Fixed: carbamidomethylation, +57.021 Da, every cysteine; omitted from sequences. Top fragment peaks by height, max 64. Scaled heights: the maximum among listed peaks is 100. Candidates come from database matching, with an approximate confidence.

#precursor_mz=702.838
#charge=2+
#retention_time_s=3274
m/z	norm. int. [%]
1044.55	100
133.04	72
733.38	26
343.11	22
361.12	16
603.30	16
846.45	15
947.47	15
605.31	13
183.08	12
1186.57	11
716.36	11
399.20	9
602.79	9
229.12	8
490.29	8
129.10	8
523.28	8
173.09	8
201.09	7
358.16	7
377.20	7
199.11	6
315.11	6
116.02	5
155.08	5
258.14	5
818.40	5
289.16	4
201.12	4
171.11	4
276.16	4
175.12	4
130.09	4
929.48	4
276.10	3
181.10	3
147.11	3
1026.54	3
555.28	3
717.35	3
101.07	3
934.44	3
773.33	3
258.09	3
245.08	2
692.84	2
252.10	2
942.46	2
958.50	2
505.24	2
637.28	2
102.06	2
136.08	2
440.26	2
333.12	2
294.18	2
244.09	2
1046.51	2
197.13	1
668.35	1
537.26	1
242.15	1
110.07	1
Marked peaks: 1044.55: y9 | 133.04: imm. C(cam) | 733.38: y6 | 343.11: b3-H2O | 361.12: b3 | 846.45: y7 | 605.31: y5 | 183.08: b2-H2O | 1186.57: y10-H2O | 602.79: y10(2+) | 229.12: internal-DL | 490.29: y4 | 129.10: y1-H2O | 173.09: a2 | 201.09: b2 | 377.20: y3 | 199.11: internal-PT | 258.14: y2-H2O | 201.12: internal-DL-CO | 171.11: internal-PT-CO | 276.16: y2 | 130.09: y1-NH3 | 929.48: y8-H2O | 181.10: internal-PT-H2O | 147.11: y1 | 1026.54: y9-H2O | 555.28: internal-PTIQD | 101.07: imm. Q | 258.09: internal-CP | 102.06: a1 | 333.12: a3 | 244.09: internal-QD | 242.15: internal-IQ
Sequences that fit:
- EACPTIQDLTEK: firm
PTMs: only the fixed ones
Monoisotopic mass: 1403.6602 Da
Intensity explained: 75%
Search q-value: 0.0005
Organism: Drosophila melanogaster

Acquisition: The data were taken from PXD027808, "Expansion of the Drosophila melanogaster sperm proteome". The sample under study is from Drosophila melanogaster. Proteomic analysis of sperm isolated from seminal vesicles of Drosophila melanogaster males to expand the sperm proteome. Sperm came from 7-day-old virgin and mated males, about 300 males pooled per replicate, with two biological replicates per condition planned. Sample details: strain: w1118; material: sperm from seminal vesicles; time: 7 days old; medium: cornmeal medium. Peptides were produced with trypsin as the protease. These spectra were measured on Q Exactive.